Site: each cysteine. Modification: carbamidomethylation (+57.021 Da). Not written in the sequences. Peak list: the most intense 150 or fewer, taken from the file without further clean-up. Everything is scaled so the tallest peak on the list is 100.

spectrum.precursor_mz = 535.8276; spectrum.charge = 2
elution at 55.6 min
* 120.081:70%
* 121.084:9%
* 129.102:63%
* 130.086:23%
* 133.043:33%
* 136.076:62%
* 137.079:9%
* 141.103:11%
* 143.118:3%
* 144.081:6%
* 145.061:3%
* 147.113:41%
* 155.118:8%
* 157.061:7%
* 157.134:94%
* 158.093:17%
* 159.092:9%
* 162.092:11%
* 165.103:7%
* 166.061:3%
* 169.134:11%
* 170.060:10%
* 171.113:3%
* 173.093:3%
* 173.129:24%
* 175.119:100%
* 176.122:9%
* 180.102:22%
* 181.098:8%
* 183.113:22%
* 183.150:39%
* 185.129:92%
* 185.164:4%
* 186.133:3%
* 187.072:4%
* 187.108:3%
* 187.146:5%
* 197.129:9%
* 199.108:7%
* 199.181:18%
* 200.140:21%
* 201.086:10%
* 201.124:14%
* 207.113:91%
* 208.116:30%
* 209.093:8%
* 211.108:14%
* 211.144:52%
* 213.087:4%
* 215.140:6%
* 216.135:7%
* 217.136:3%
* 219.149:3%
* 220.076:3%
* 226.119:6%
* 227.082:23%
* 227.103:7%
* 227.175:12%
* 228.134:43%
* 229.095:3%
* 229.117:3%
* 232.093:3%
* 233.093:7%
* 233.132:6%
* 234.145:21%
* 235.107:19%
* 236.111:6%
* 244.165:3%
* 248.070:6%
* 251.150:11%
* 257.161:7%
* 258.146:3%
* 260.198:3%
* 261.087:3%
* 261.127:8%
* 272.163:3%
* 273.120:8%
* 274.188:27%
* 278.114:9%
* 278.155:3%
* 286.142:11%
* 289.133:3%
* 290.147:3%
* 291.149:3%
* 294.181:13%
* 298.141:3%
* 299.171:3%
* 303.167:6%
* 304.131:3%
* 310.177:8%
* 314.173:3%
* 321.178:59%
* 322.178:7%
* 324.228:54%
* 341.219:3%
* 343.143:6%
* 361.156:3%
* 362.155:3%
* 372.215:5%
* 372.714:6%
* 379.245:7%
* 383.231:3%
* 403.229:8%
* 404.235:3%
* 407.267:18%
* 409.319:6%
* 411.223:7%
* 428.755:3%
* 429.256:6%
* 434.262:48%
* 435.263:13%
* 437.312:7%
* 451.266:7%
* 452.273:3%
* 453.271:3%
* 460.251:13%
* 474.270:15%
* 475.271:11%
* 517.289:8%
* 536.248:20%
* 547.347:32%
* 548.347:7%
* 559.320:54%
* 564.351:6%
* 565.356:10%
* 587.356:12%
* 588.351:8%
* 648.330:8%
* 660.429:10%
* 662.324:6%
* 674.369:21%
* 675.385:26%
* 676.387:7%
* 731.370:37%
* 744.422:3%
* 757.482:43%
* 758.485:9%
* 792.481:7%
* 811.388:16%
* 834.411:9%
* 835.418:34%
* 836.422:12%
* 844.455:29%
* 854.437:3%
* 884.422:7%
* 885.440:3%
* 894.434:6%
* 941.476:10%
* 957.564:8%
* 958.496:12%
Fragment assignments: 147.11 -> y1; 234.15 -> y2; 321.18 -> y3; 434.26 -> y4; 547.35 -> y5; 660.43 -> y6; 757.48 -> y7; 379.25 -> y7++; 957.56 -> y9; 185.13 -> b2; 314.17 -> b3; 411.22 -> b4; 129.10 -> y1-H2O; 130.09 -> y1-NH3; 216.14 -> y2-H2O; 303.17 -> y3-H2O; 157.13 -> a2; 383.23 -> a4; 298.14 -> internal AEP; 324.23 -> internal PII; 437.31 -> internal PIII; 453.27 -> internal EPII; 186.13 -> b2 isotope; 435.26 -> y4 isotope; 548.35 -> y5 isotope; 758.49 -> y7 isotope
Leading candidate: IAEPIIISSK
Confidence: 99%
PTMs: none
Elemental formula: C49H87N11O15
Error: +2.2 ppm
Intensity explained: 29%
Cleavages seen: 9 of 9
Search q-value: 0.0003
Protein match: tRNA modification GTPase MnmE (mnmE, Q73KN7)
Protein's organism: Treponema denticola
Measured neutral mass: 1069.641 Da
Order taken from the database: none

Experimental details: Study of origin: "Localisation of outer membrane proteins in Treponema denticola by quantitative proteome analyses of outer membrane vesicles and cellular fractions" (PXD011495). The sample under study is from Treponema denticola ATCC 35405. Experimental condition: strain: ATCC 35405. Digestion of the proteins employed trypsin. The measurements used Q Exactive as the mass spectrometer and HCD for fragmentation.